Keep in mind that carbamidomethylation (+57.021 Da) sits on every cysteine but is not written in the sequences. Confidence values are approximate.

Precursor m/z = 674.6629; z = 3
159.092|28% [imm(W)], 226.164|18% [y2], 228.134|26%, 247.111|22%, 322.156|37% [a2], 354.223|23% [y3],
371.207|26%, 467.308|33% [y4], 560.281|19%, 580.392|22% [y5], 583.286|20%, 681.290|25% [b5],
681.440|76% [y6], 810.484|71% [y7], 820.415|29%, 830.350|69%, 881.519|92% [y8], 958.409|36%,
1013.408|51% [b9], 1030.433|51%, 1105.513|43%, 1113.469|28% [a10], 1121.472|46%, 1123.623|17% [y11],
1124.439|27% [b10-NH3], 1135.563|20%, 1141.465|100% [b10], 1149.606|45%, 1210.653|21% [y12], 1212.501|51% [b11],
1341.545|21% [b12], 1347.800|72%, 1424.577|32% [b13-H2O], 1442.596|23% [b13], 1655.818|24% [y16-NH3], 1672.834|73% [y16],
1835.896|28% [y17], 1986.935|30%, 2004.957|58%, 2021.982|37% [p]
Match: WYHGHMSGGQAETLLQAK[Label:13C(6)15N(2)]
Conf.: almost certain, 99%
Other contenders: none
Chemical formula: C83[13C]6H132N24[15N]2O26S | Precursor mass error: -0.0 ppm | Backbone bonds with an ion: 13 of 17 | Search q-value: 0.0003 | Protein match: Tyrosine-protein phosphatase non-receptor type 6 (PTPN6, P29350) | Protein positions: 110-127 | Organism: Homo sapiens | Order not fixed by the main ion series: H3-H5, A17-K18

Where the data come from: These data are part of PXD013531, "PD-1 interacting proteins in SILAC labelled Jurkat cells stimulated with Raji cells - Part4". Taxonomy: Homo sapiens. Recorded for this sample: strain: Jurkat T cells with heavy-labelled Raji B cells; material: PD-1-OST affinity-purified complexes from cell lysate; extract: Strep-Tactin affinity purification. Proteins were cut into peptides with trypsin. Data were collected on Orbitrap Fusion Lumos. Fragment m/z values are singly charged equivalents where a charge could be assigned, and as recorded otherwise.